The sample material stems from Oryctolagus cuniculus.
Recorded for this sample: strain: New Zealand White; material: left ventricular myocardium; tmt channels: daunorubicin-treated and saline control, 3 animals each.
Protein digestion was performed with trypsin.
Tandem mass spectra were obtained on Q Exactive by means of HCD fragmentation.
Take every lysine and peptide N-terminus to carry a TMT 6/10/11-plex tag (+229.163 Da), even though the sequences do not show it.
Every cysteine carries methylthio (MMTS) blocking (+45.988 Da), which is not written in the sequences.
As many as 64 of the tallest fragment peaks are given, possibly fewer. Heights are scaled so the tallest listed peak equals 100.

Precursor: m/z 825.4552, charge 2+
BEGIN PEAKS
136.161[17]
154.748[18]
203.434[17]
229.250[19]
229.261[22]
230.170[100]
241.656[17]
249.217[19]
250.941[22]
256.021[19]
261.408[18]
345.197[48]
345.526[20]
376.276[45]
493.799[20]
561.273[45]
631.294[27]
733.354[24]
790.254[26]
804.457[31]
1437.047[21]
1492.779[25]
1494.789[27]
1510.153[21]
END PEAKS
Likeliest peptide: DTDTALGELEK
Confidence: 0.99
Calculated monoisotopic mass: 1648.8925 Da
Precursor mass error: +2.0 ppm
From protein: ADAM metallopeptidase domain 2 (ADAM2, A0A5F9DME9)
Taxon: Oryctolagus cuniculus
Residues whose order the peaks leave open: T2-D3, T4-A5, L6-E10
Assignments: tag ion 230.170, b1 345.197, b3 561.273, y1 376.276, b5 733.354